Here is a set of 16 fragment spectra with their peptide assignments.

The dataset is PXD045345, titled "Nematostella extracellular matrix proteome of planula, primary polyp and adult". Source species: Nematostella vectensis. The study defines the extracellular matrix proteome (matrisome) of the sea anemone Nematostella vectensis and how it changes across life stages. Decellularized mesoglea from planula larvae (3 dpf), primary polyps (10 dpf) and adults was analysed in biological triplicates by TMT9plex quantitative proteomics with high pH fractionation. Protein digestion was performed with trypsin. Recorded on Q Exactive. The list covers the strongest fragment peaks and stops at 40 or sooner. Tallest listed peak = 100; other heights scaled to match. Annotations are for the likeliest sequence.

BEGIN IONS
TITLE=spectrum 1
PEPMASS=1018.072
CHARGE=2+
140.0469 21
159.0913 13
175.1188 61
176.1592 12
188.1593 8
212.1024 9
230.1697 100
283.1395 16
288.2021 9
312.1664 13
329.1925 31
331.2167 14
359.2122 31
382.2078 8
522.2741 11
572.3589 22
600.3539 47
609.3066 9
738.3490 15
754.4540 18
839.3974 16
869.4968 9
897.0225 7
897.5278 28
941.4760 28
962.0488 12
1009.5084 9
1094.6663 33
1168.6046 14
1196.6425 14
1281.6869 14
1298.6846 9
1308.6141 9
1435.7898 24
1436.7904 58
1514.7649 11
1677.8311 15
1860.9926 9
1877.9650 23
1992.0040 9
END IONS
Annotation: y1 at 175.12 | y7 at 754.45 | y10 at 1094.67 | y13 at 1435.79 | y14^2 at 897.02 | b3 at 600.35 | b6 at 941.48 | b8 at 1168.60 | b9 at 1281.69 | a3 at 572.36 | PNA internal at 283.14 | PNAV internal at 382.21 | intact tag at 230.17
Best hit: (+42.01)-AEK(+229.16)PEDLNLPNAVVVR [fairly high]
PTMs: acetylation on the N-terminus and a TMT 6/10/11-plex tag on K3
Chemical formula: C87[13C]4H152N23[15N]O28
Source protein: DNA polymerase epsilon subunit 3 (NEMVEDRAFT_v1g170236, A7SG28)

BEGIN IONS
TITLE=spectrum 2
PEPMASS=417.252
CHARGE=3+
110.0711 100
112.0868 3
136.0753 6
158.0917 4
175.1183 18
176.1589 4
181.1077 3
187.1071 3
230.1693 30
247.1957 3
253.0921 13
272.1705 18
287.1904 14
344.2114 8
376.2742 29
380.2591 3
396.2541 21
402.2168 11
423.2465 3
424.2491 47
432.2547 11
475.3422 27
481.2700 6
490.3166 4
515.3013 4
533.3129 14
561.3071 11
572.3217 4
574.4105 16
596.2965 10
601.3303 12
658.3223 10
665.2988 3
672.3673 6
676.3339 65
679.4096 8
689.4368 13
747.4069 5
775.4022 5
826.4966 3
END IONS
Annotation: y1 at 376.27 | y2 at 475.34 | y3 at 574.41 | y4 at 689.44 | y5 at 826.50 | b1 at 287.19 | b2 at 424.25 | b3 at 561.31 | b4 at 676.33 | b5 at 775.40 | b4-H2O at 658.32 | a2 at 396.25 | a3 at 533.31 | a5 at 747.41 | HD internal at 253.09 | H immonium at 110.07 | intact tag at 230.17
Best hit: (+229.16)-GHHDVVK(+229.16) [high]
PTMs: a TMT 6/10/11-plex tag on the N-terminus and a TMT 6/10/11-plex tag on K7
Chemical formula: C50[13C]8H94N14[15N]2O14
Source protein: Uncharacterized protein (NEMVEDRAFT_v1g223274, A7T774)

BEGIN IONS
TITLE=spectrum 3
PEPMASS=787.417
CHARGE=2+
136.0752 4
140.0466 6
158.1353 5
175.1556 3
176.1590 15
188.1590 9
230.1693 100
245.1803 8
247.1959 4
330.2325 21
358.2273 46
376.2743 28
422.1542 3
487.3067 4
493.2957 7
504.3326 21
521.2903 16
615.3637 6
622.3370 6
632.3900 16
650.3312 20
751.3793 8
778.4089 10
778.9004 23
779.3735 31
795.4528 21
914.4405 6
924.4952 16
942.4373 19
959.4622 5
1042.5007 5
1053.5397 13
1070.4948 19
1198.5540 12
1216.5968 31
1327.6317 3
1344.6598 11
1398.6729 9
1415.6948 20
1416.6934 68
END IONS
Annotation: y1 at 376.27 | y2 at 504.33 | y3 at 632.39 | y4 at 795.45 | y5 at 924.50 | y6 at 1053.54 | y7 at 1216.60 | b1 at 358.23 | b2 at 521.29 | b3 at 650.33 | b4 at 779.37 | b5 at 942.44 | b6 at 1070.49 | b7 at 1198.55 | y2-NH3 at 487.31 | y3-NH3 at 615.36 | a1 at 330.23 | a2 at 493.30 | a3 at 622.34 | a4 at 751.38 | a5 at 914.44 | a6 at 1042.50 | precursor-H2O^2 at 778.41 | precursor-NH3^2 at 778.90 | YEE internal at 422.15 | Y immonium at 136.08 | intact tag at 230.17
Best hit: (+229.16)-QYEEYQQK(+229.16) [high]
PTMs: a TMT 6/10/11-plex tag on the N-terminus and a TMT 6/10/11-plex tag on K8
Chemical formula: C65[13C]8H110N14[15N]2O22
Source protein: L-type lectin-like domain-containing protein (NEMVEDRAFT_v1g129670, A7SS96)

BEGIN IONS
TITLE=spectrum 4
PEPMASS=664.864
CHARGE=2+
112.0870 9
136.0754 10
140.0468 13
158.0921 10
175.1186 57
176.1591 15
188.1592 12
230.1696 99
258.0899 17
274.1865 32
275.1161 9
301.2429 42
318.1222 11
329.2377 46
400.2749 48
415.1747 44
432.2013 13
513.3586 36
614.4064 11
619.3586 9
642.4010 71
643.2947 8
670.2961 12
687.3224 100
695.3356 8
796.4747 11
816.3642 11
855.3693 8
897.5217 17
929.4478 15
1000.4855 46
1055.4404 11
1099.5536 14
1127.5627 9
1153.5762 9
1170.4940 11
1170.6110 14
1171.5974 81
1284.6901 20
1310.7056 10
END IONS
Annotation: y1 at 175.12 | y3 at 432.20 | y6 at 687.32 | y7 at 816.36 | y8 at 929.45 | y9 at 1000.49 | b1 at 329.24 | b2 at 400.27 | b3 at 513.36 | b4 at 642.40 | b6 at 796.47 | b7 at 897.52 | y1-NH3 at 158.09 | y2-NH3 at 318.12 | y3-NH3 at 415.17 | y6-NH3 at 670.30 | a1 at 301.24 | a4 at 614.41 | PC(+57.02) internal at 258.09 | R-NH3 immonium at 112.09 | intact tag at 230.17
Best hit: (+229.16)-VAIEPGTPC(+57.02)R [high]
PTMs: a TMT 6/10/11-plex tag on the N-terminus and carbamidomethylation on C9
Chemical formula: C54[13C]4H98N15[15N]O17S
Source protein: Sorbitol dehydrogenase (NEMVEDRAFT_v1g193535, A7SU04)

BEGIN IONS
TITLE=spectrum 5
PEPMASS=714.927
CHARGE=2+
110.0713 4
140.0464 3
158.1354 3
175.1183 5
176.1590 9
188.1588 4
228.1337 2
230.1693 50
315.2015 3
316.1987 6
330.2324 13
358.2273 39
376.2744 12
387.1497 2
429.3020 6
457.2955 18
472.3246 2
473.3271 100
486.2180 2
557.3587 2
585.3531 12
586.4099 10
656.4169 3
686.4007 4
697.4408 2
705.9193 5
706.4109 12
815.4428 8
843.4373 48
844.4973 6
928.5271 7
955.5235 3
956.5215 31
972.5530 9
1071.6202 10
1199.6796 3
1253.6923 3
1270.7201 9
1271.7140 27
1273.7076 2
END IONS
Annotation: y1 at 376.27 | y2 at 473.33 | y3 at 586.41 | y5 at 844.50 | y6 at 972.55 | y7 at 1071.62 | b1 at 358.23 | b2 at 457.30 | b3 at 585.35 | b5 at 843.44 | b6 at 956.52 | y4-H2O at 697.44 | y6-NH3 at 955.52 | a1 at 330.23 | a2 at 429.30 | a3 at 557.36 | a5 at 815.44 | a6 at 928.53 | precursor-H2O^2 at 705.92 | precursor-NH3^2 at 706.41 | VQ internal at 228.13 | QEE internal at 387.15 | VQEE internal at 486.22 | intact tag at 230.17
Best hit: (+229.16)-QVQEEIPK(+229.16) [high]
PTMs: a TMT 6/10/11-plex tag on the N-terminus and a TMT 6/10/11-plex tag on K8
Chemical formula: C58[13C]8H111N13[15N]2O19
Source protein: Biogenesis of lysosome-related organelles complex 1 subunit 5 (bloc1s5, A7SPE8)

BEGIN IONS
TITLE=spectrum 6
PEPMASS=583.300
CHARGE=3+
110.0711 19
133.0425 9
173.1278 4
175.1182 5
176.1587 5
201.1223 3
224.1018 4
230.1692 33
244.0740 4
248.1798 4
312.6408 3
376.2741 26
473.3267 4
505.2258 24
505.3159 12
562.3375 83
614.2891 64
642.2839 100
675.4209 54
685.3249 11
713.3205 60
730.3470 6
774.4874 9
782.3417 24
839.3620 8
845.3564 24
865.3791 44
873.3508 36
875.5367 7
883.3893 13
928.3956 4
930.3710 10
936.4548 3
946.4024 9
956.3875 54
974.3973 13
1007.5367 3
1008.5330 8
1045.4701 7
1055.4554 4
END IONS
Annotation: y1 at 376.27 | y2 at 505.32 | y3 at 562.34 | y4 at 675.42 | y5 at 774.49 | y6 at 875.54 | b2 at 505.23 | b3 at 642.28 | b4 at 713.32 | b5 at 873.35 | b6 at 974.40 | b3-H2O^2 at 312.64 | b6-H2O at 956.39 | b7-H2O at 1055.46 | a3 at 614.29 | a4 at 685.32 | a5 at 845.36 | a6 at 946.40 | TV-CO internal at 173.13 | TV internal at 201.12 | H immonium at 110.07 | C(cam) immonium at 133.04 | intact tag at 230.17
Best hit: (+229.16)-C(+57.02)DHAC(+57.02)TVIGEK(+229.16) [high]
PTMs: a TMT 6/10/11-plex tag on the N-terminus, carbamidomethylation on C1, carbamidomethylation on C5 and a TMT 6/10/11-plex tag on K11
Chemical formula: C67[13C]8H124N18[15N]2O23S2

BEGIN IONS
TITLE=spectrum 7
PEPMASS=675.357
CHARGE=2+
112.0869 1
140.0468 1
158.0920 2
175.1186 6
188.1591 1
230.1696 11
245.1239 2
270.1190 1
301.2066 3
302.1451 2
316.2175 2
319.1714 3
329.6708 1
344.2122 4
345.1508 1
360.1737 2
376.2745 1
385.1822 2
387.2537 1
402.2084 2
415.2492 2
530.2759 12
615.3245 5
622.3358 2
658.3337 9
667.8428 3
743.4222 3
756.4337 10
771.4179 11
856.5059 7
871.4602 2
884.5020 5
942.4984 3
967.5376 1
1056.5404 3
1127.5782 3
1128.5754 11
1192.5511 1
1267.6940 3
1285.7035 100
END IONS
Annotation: y1 at 175.12 | y3 at 319.17 | b1 at 344.21 | b2 at 415.25 | b3 at 530.28 | b4 at 658.33 | b5 at 771.42 | b6 at 884.50 | y1-NH3 at 158.09 | y2-NH3 at 245.12 | y3-NH3 at 302.15 | y7-CH4SO at 756.43 | y7-NH3^2 at 402.21 | y8-CH4SO at 871.46 | y9-CH4SO at 942.50 | b7-CH4SO at 967.54 | a1 at 316.22 | a2 at 387.25 | a5 at 743.42 | a6 at 856.51 | R-NH3 immonium at 112.09 | intact tag at 230.17
Best hit: (+229.16)-NADQIIM(+15.99)GSR [high]
PTMs: a TMT 6/10/11-plex tag on the N-terminus and oxidation on M7
Chemical formula: C52[13C]4H97N16[15N]O19S
Source protein: UspA domain-containing protein (NEMVEDRAFT_v1g240837, A7RUT2)

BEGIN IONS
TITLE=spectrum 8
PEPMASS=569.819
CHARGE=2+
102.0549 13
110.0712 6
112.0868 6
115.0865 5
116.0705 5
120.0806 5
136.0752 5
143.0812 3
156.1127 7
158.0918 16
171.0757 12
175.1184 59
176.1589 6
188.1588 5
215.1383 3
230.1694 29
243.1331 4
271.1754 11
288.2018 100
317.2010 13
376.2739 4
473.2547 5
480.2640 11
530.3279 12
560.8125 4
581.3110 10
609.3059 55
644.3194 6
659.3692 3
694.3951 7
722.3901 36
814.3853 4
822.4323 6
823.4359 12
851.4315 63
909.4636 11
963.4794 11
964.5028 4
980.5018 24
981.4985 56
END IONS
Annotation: y1 at 175.12 | y2 at 288.20 | y4 at 530.33 | y5 at 659.37 | y6 at 822.43 | b1 at 317.20 | b2 at 480.26 | b3 at 609.31 | b4 at 722.39 | b5 at 851.43 | y1-NH3 at 158.09 | y2-NH3 at 271.18 | a3 at 581.31 | a4 at 694.40 | a5 at 823.44 | precursor-H2O^2 at 560.81 | EI-CO internal at 215.14 | EI internal at 243.13 | E immonium at 102.05 | R-NH3 immonium at 112.09 | Y immonium at 136.08 | intact tag at 230.17
Best hit: (+229.16)-SYEIEIR [high]
PTMs: a TMT 6/10/11-plex tag on the N-terminus
Chemical formula: C48[13C]4H84N11[15N]O16

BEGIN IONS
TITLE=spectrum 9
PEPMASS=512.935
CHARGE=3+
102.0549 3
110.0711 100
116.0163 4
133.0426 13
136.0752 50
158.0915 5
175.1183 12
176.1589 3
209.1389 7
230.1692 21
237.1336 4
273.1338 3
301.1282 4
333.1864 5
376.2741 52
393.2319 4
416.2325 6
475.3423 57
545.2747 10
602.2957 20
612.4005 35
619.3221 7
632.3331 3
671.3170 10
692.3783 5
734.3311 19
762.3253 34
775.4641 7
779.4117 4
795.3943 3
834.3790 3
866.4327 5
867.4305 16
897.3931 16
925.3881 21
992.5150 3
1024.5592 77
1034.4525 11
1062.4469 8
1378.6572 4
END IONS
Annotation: y1 at 376.27 | y2 at 475.34 | y3 at 612.40 | y4 at 775.46 | y6 at 992.52 | b2 at 416.23 | b3 at 545.27 | b4 at 602.30 | b5 at 762.33 | b6 at 925.39 | b7 at 1062.45 | a5 at 734.33 | a6 at 897.39 | a7 at 1034.45 | HV-CO internal at 209.14 | HV internal at 237.13 | YH-CO internal at 273.13 | YH internal at 301.13 | E immonium at 102.05 | H immonium at 110.07 | C(cam) immonium at 133.04 | Y immonium at 136.08 | intact tag at 230.17
Best hit: (+229.16)-GEEGC(+57.02)YHVK(+229.16) [high]
PTMs: a TMT 6/10/11-plex tag on the N-terminus, carbamidomethylation on C5 and a TMT 6/10/11-plex tag on K9
Chemical formula: C61[13C]8H107N15[15N]2O20S
Source protein: Calponin-homology (CH) domain-containing protein (NEMVEDRAFT_v1g240553, A7RTE6)

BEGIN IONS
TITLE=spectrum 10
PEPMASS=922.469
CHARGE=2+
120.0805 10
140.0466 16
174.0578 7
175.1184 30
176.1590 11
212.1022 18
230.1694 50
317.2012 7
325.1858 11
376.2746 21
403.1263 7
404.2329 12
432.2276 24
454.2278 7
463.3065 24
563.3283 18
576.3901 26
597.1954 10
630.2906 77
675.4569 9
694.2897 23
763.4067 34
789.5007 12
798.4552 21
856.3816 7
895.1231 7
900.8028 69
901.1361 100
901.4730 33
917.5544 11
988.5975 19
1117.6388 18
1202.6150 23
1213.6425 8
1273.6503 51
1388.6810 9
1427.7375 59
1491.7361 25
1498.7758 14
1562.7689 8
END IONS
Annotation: y1 at 376.27 | y2 at 463.31 | y3 at 576.39 | y4 at 675.46 | y5 at 789.50 | y6 at 917.55 | y7 at 988.60 | y8 at 1117.64 | b1 at 174.06 | b3 at 403.13 | b5-NH3 at 597.20 | intact tag at 230.17
Best hit: (+42.01)-MDNPNLEAQNVISK(+229.16) [fairly high]
PTMs: acetylation on the N-terminus and a TMT 6/10/11-plex tag on K14
Chemical formula: C75[13C]4H131N20[15N]O27S
Source protein: Tetraspanin (NEMVEDRAFT_v1g106390, A7S6C1)

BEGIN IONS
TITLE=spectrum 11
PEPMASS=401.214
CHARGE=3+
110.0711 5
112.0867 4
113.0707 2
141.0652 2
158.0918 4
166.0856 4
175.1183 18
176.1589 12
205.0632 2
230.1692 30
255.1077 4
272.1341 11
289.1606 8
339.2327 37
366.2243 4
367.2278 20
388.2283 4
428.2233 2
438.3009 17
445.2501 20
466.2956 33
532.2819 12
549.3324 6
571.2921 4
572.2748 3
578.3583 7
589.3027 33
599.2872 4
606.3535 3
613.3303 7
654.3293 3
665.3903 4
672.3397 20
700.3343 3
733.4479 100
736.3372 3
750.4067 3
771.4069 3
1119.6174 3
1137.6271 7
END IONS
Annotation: y1 at 175.12 | y2 at 289.16 | y3 at 388.23 | y4 at 445.25 | y5 at 532.28 | y6 at 589.30 | y7 at 736.34 | b1 at 367.23 | b2 at 466.30 | b3 at 613.33 | y1-NH3 at 158.09 | y2-NH3 at 272.13 | y4-NH3 at 428.22 | y6-H2O at 571.29 | y6-NH3 at 572.27 | y7-CH4SO at 672.34 | y8-CH4SO at 771.41 | b3-CH4SO at 549.33 | b4-CH4SO at 606.35 | b6-CH4SO at 750.41 | a1 at 339.23 | a2 at 438.30 | M(+15.99)G internal at 205.06 | H immonium at 110.07 | R-NH3 immonium at 112.09 | intact tag at 230.17
Best hit: (+229.16)-HVM(+15.99)GSGVNR [high]
PTMs: a TMT 6/10/11-plex tag on the N-terminus and oxidation on M3
Chemical formula: C46[13C]4H85N16[15N]O15S
Source protein: Calcium-transporting ATPase (NEMVEDRAFT_v1g166010, A7S3H9)

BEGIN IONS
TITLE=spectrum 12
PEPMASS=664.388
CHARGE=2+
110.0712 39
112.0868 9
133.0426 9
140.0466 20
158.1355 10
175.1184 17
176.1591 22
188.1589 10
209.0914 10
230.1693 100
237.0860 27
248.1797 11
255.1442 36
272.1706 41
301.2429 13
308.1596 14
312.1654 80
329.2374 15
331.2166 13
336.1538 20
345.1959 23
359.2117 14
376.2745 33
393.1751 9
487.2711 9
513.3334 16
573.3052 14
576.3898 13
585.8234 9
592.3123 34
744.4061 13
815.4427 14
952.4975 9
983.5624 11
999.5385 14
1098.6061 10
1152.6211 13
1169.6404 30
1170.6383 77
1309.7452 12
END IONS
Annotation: y1 at 376.27 | y2 at 513.33 | y8 at 999.54 | b1 at 329.24 | b6 at 744.41 | b7 at 815.44 | b8 at 952.50 | a1 at 301.24 | H immonium at 110.07 | intact tag at 230.17
Best hit: (+229.16)-VSEGAAAHK(+229.16) [high]
PTMs: a TMT 6/10/11-plex tag on the N-terminus and a TMT 6/10/11-plex tag on K9
Chemical formula: C52[13C]8H100N14[15N]2O17

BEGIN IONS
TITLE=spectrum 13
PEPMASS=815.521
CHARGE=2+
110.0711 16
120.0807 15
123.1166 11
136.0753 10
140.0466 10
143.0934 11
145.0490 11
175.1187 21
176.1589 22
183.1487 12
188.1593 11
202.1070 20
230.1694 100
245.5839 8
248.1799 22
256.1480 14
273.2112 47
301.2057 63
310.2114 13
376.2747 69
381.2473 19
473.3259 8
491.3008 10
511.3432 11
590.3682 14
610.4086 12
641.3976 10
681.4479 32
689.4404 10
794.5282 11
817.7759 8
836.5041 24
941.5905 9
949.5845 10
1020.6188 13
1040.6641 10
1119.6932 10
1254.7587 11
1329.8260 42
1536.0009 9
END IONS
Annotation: y1 at 376.27 | y2 at 491.30 | y3 at 590.37 | y4 at 689.44 | y5 at 836.50 | y6 at 949.58 | y7 at 1020.62 | y8 at 1119.69 | y10 at 1329.83 | b1 at 301.21 | b3 at 511.34 | b4 at 610.41 | b5 at 681.45 | b6 at 794.53 | b7 at 941.59 | b8 at 1040.66 | b10 at 1254.76 | a1 at 273.21 | PIV internal at 310.21 | PIVA internal at 381.25 | PIVAIF internal at 641.40 | F immonium at 120.08 | intact tag at 230.17
Best hit: (+229.16)-APIVAIFVVDK(+229.16) [high]
PTMs: a TMT 6/10/11-plex tag on the N-terminus and a TMT 6/10/11-plex tag on K11
Chemical formula: C73[13C]8H134N14[15N]2O18
Source protein: Lethal giant larvae homologue 2 domain-containing protein (NEMVEDRAFT_v1g85009, A7RKR7)

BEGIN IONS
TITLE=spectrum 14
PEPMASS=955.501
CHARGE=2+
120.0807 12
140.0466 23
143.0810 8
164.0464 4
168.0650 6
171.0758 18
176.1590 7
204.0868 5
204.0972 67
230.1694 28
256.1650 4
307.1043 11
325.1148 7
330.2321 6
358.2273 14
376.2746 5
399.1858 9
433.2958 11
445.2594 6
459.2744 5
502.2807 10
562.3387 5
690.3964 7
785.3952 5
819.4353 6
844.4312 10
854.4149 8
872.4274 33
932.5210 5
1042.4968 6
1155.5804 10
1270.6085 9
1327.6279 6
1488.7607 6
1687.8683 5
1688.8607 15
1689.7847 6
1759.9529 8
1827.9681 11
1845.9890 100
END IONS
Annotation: y1 at 376.27 | y2 at 433.30 | y3 at 562.34 | y4 at 690.40 | y5 at 819.44 | y6 at 932.52 | b1 at 358.23 | b2 at 459.27 | y12-CH4SO at 1488.76 | a1 at 330.23 | intact tag at 230.17
Best hit: (+229.16)-QTSGM(+15.99)EVLEQEGK(+229.16) [fairly high]
PTMs: a TMT 6/10/11-plex tag on the N-terminus, oxidation on M5 and a TMT 6/10/11-plex tag on K13
Chemical formula: C74[13C]8H138N18[15N]2O29S
Source protein: Mab21-like 3 (NEMVEDRAFT_v1g246073, A7SLQ5)

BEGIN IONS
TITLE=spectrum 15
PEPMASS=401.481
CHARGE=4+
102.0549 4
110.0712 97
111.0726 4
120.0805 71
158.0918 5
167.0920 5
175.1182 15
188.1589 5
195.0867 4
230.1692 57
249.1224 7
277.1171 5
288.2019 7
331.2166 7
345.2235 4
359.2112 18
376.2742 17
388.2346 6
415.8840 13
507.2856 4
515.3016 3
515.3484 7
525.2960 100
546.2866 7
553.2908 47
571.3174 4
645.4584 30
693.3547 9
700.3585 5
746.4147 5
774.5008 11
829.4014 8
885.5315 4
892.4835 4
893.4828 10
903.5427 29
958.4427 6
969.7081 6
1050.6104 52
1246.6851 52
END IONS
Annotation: y1 at 376.27 | y3 at 645.46 | y4 at 774.50 | y5 at 903.54 | y6 at 1050.61 | b1 at 359.21 | b3 at 553.29 | b4 at 700.36 | b5 at 829.40 | b6 at 958.44 | y2-NH3 at 515.35 | y5-H2O at 885.53 | a1 at 331.22 | a2 at 388.23 | a3 at 525.30 | GH-CO internal at 167.09 | GH internal at 195.09 | FE-CO internal at 249.12 | FE internal at 277.12 | E immonium at 102.05 | H immonium at 110.07 | F immonium at 120.08 | intact tag at 230.17
Best hit: (+229.16)-EGHFEELRK(+229.16) [high]
PTMs: a TMT 6/10/11-plex tag on the N-terminus and a TMT 6/10/11-plex tag on K9
Chemical formula: C66[13C]8H117N17[15N]2O20
Source protein: PID domain-containing protein (NEMVEDRAFT_v1g201851, A7RTC9)

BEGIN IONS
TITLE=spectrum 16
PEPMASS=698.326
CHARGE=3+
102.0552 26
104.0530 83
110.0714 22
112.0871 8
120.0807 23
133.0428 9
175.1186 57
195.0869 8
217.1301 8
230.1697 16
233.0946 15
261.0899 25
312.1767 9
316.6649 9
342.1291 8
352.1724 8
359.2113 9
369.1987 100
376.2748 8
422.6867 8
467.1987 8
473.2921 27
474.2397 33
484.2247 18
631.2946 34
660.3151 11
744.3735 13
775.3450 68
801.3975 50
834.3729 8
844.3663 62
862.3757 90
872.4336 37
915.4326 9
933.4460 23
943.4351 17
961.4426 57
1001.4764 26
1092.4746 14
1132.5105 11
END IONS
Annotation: y1 at 175.12 | y2 at 312.18 | y3 at 369.20 | y4 at 484.22 | y5 at 631.29 | y6 at 744.37 | y7 at 801.40 | y8 at 872.43 | y9 at 1001.48 | y10 at 1132.51 | b1 at 359.21 | b2 at 474.24 | b3 at 660.32 | b4 at 775.35 | b5 at 862.38 | b6 at 961.44 | b7 at 1092.47 | y3-NH3 at 352.17 | y4-NH3 at 467.20 | b5-H2O at 844.37 | b6-H2O at 943.44 | a6 at 933.45 | GH internal at 195.09 | ME-CO internal at 233.09 | ME internal at 261.09 | E immonium at 102.06 | M immonium at 104.05 | H immonium at 110.07 | R-NH3 immonium at 112.09 | F immonium at 120.08 | intact tag at 230.17
Best hit: (+229.16)-EDWDSVMEAGLFDGHR [high]
PTMs: a TMT 6/10/11-plex tag on the N-terminus
Chemical formula: C88[13C]4H134N23[15N]O30S
Source protein: Replication factor C subunit 1 (NEMVEDRAFT_v1g132328, A7SUL3)